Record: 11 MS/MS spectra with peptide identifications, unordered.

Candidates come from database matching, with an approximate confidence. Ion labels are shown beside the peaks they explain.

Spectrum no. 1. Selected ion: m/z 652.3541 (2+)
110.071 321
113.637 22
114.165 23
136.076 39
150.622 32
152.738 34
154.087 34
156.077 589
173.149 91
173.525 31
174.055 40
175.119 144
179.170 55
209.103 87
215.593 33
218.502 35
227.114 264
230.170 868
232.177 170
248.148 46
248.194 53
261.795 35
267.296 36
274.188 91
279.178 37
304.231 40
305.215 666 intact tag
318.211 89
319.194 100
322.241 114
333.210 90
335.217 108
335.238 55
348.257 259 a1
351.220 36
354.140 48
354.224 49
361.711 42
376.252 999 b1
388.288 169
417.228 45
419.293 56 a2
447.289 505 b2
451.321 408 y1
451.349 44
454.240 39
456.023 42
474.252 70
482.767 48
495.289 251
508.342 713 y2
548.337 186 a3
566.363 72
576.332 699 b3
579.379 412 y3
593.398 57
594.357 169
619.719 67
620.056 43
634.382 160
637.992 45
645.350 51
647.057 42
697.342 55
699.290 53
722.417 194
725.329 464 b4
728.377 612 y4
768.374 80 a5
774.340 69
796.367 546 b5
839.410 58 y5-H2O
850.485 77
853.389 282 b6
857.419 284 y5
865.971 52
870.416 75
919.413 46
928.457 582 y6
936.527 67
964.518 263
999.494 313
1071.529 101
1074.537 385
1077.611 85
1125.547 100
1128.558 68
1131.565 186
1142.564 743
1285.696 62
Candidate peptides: {"[+304.2071]-AAEC[+45.9877]AGK[+304.2071]": "90%"}

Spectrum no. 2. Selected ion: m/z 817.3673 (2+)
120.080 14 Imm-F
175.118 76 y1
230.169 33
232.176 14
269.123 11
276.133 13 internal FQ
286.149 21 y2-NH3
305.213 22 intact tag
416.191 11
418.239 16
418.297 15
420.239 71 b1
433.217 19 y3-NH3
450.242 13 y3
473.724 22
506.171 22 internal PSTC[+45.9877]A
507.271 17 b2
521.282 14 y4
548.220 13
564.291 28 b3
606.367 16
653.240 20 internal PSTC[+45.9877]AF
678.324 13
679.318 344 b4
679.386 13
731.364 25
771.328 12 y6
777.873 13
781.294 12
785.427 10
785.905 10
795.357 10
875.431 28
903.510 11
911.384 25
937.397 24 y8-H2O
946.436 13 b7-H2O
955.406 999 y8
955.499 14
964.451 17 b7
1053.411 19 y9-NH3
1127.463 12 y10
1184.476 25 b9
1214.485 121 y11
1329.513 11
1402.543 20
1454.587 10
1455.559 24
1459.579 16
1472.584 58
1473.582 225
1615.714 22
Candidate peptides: {"[+304.2071]-DSGDPSTC[+45.9877]AFQR": "90%"}

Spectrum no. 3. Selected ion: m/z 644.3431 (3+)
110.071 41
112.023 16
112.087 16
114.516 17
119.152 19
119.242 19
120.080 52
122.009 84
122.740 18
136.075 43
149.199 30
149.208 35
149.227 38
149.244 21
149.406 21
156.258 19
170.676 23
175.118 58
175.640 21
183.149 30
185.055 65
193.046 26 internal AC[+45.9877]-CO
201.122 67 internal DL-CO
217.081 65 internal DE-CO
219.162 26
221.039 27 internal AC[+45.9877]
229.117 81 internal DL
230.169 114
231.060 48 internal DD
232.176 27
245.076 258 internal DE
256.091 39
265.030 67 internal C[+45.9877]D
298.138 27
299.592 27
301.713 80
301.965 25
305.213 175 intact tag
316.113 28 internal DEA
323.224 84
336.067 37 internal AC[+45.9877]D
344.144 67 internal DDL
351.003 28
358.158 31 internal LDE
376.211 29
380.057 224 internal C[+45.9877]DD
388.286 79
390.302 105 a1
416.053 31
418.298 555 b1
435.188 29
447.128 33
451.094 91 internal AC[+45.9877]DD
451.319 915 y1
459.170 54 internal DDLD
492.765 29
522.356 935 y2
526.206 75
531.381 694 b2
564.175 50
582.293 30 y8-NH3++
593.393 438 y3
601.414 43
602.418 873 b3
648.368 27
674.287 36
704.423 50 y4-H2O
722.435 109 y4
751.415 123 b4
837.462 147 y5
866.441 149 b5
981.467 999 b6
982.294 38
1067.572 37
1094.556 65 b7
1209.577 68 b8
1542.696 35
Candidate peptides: {"[+304.2071]-ILAC[+45.9877]DDLDEAAK[+304.2071]": "90%"}

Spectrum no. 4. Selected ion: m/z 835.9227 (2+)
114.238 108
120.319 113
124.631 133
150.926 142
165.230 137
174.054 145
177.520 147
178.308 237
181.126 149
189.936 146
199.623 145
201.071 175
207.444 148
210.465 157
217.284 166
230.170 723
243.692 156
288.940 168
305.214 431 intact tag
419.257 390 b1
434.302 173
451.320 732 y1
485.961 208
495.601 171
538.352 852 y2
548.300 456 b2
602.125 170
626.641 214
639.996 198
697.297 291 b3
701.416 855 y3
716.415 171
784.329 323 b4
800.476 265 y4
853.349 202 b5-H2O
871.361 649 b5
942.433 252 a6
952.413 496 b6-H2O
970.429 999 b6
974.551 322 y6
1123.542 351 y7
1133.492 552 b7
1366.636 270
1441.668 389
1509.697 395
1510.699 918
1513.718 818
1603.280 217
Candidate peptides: {"[+304.2071]-NEC[+45.9877]SSVYSK[+304.2071]": "90%"}

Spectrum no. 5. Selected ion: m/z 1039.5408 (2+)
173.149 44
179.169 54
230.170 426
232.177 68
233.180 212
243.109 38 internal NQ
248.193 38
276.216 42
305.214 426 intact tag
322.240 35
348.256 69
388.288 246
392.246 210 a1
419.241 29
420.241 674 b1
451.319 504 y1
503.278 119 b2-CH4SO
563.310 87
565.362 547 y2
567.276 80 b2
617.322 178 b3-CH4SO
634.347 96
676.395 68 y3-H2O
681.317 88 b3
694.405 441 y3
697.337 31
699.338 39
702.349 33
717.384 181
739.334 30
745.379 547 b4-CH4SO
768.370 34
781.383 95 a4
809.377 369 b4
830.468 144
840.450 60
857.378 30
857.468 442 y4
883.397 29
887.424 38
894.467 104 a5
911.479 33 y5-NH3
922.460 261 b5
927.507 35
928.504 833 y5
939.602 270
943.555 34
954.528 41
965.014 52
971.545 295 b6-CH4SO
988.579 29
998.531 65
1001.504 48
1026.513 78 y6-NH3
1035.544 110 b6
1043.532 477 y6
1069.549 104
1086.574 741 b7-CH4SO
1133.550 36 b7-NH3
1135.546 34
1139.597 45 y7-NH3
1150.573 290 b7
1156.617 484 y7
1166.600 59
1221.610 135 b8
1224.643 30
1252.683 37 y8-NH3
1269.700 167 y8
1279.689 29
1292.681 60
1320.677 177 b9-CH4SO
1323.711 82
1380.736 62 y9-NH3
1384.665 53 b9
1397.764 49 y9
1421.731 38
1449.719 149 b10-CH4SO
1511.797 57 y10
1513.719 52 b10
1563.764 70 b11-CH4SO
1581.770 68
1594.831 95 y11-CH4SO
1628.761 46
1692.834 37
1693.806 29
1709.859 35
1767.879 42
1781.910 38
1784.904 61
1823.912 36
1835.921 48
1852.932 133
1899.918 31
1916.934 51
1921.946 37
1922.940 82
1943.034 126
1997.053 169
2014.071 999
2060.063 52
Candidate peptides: {"[TMTpro]-DM[Oxidation]NQILDAYENK[TMTpro]": "99%"}
Elemental formula: C77[13C]14H146N18[15N]4O30S
Calculated mass: 2077.0647 Da
Bond coverage: 11 of 11

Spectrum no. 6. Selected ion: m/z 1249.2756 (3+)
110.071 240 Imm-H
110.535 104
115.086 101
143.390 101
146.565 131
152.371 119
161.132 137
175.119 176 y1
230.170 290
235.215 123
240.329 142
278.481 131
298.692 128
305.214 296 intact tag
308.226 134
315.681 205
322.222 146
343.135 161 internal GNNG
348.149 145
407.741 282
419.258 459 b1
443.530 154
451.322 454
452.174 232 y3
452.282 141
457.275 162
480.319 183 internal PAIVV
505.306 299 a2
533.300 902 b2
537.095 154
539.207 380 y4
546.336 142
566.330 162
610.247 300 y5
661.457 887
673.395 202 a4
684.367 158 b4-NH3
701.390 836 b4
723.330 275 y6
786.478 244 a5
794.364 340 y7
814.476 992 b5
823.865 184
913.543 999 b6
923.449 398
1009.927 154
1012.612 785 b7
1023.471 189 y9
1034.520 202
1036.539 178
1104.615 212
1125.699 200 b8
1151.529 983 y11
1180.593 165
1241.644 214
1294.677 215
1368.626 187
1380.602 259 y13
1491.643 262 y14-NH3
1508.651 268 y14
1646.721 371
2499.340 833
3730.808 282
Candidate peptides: {"[+304.2071]-NNPAIVVIGNNGQINYDHQNDGATQALASC[+45.9877]QR": "90%"}

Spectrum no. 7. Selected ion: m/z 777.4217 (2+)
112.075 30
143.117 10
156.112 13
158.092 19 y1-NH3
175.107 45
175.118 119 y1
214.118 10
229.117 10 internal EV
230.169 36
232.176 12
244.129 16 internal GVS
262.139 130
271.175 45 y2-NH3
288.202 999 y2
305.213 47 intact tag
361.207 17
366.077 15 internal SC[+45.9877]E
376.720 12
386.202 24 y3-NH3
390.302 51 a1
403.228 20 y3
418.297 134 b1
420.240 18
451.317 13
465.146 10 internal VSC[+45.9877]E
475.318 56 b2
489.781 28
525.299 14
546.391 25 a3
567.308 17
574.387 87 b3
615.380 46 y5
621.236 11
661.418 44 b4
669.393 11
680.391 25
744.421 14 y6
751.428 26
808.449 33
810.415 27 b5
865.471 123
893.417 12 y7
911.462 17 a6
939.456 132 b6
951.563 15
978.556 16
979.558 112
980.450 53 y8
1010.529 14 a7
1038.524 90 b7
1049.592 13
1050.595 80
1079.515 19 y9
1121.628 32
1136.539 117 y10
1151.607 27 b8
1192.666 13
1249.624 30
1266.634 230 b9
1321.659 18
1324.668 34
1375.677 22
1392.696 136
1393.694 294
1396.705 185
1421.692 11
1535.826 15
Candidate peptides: {"[+304.2071]-LGVSC[+45.9877]EVIDLR": "90%"}

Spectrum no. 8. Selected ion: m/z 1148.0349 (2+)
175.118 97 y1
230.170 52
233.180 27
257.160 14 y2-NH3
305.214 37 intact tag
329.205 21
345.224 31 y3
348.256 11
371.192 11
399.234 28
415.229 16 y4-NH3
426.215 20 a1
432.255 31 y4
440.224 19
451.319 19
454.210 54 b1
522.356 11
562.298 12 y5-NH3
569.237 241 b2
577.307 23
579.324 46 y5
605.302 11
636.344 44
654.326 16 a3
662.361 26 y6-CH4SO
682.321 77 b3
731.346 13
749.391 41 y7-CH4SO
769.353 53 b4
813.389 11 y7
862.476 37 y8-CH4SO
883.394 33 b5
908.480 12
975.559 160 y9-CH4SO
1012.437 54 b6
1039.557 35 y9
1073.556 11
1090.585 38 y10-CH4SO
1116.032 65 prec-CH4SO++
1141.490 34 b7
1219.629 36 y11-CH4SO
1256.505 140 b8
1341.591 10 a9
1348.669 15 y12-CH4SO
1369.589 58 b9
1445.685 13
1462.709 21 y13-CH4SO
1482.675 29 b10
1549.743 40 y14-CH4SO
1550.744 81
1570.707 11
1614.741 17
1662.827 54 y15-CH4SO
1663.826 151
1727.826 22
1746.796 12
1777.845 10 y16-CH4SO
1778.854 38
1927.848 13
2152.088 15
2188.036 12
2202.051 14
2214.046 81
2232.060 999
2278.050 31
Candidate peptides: {"[+304.2071]-C[+45.9877]DLSNEEDILSM[+15.9949]FSAVR": "90%"}

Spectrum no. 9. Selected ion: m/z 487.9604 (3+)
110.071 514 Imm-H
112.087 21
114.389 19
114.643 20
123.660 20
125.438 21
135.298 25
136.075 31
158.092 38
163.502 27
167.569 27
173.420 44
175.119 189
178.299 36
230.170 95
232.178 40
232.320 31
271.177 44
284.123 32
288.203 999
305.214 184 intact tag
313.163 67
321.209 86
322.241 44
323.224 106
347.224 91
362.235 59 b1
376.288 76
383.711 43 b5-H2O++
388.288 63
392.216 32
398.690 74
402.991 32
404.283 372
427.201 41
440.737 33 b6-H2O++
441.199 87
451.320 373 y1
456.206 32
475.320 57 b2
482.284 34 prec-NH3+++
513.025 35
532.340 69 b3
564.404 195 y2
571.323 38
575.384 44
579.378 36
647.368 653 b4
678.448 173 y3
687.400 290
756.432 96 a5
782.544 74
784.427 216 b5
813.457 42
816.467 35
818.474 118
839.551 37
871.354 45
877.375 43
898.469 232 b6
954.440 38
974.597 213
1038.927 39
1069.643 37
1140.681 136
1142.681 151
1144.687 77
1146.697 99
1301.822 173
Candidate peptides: {"[TMTpro]-GLGDHNLK[TMTpro]": "99%"}
Elemental formula: C52[13C]14H110N14[15N]4O18
Calculated mass: 1460.8597 Da
Bond coverage: 7 of 7

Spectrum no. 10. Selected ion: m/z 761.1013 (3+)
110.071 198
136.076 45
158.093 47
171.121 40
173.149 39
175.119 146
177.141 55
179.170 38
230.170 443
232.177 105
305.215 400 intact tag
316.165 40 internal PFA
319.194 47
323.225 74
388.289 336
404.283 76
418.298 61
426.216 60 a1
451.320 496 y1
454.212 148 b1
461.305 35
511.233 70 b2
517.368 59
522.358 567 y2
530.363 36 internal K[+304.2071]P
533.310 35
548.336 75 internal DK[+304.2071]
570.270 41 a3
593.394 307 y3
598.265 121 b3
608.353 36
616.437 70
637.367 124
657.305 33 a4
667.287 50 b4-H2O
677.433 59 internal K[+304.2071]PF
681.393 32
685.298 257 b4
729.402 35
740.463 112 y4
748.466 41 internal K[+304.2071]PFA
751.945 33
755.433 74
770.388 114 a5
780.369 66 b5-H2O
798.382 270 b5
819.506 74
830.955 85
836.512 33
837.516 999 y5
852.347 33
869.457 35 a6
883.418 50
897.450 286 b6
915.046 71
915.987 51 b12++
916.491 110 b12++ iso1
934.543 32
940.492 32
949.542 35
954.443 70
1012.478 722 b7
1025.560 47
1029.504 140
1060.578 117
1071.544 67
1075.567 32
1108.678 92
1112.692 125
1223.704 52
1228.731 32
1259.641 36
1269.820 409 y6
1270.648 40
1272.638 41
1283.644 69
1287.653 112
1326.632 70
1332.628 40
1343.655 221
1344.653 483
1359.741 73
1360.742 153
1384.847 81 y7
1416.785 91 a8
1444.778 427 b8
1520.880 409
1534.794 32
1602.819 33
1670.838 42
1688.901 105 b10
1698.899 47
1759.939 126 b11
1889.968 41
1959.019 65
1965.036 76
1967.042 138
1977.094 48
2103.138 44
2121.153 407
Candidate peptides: {"[+304.2071]-C[+45.9877]GSSLVDK[+304.2071]PFAAK[+304.2071]": "90%"}

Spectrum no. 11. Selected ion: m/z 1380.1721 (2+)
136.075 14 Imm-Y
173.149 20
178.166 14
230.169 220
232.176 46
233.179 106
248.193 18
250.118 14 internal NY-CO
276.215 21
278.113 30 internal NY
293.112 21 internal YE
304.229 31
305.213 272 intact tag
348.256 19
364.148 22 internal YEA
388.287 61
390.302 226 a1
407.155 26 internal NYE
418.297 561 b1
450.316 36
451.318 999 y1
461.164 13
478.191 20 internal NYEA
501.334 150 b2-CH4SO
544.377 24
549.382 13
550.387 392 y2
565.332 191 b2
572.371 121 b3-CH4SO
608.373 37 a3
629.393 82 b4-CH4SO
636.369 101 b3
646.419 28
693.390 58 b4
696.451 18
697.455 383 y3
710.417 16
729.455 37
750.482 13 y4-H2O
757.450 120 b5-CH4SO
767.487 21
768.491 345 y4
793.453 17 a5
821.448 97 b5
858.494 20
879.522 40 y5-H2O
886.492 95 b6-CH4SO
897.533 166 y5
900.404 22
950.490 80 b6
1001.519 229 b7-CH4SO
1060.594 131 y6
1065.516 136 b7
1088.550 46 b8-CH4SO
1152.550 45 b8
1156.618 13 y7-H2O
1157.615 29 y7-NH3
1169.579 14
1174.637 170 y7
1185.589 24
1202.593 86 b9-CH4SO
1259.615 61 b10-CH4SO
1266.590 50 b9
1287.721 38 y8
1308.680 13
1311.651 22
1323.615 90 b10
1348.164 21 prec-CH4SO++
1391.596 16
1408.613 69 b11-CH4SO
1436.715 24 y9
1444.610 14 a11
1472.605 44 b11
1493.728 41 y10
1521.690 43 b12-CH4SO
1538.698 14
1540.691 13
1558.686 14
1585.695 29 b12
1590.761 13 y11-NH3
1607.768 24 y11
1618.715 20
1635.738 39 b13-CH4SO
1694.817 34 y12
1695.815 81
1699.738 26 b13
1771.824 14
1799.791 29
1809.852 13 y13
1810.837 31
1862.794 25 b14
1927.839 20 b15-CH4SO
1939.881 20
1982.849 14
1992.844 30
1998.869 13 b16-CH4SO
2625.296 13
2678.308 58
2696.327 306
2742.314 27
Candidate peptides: {"[+304.2071]-LM[+15.9949]AGQEDSNGC[+45.9877]INYEAFVK[+304.2071]": "90%"}

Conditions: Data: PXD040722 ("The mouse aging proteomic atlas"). Material from Mus musculus was analysed. Protein digestion was performed with trypsin. Instrument | Orbitrap Fusion Lumos.